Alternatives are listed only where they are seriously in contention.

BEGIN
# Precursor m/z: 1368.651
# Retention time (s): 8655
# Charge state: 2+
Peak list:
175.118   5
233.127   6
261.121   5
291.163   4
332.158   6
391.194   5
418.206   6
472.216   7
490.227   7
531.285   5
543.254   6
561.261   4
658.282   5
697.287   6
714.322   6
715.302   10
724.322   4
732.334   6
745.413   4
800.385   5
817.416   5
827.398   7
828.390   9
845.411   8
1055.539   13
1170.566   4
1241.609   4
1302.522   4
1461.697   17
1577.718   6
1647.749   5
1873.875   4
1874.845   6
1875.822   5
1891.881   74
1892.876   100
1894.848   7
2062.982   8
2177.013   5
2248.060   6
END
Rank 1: TGPYAANGIPFADGYADYFTLLNER (very high, 99%)
Elemental formula: C126H178N30O39
Explained intensity: 84%
Cleavages seen: 13 of 24
Neutral mass: 2735.287 Da
Fragment assignments: [(1892.876, "y16 iso1"), (1891.881, "y16"), (1461.697, "y12"), (1055.539, "y8"), (715.302, "b8-NH3"), (828.390, "b9-NH3"), (845.411, "b9"), (472.216, "b5-H2O"), (827.398, "b9-H2O"), (490.227, "b5"), (233.127, "int. PY-CO"), (418.206, "y3"), (332.158, "int. PYA"), (543.254, "b6-H2O"), (1874.845, "y16-NH3"), (732.334, "b8"), (714.322, "b8-H2O"), (817.416, "a9"), (658.282, "b7-NH3"), (531.285, "y4"), (175.118, "y1"), (261.121, "int. PY"), (1647.749, "y14"), (561.261, "b6"), (1241.609, "y10"), (745.413, "y6"), (1873.875, "y16-H2O"), (1170.566, "y9")]

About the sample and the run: Digestion was done with trypsin. Data acquired on Q Exactive.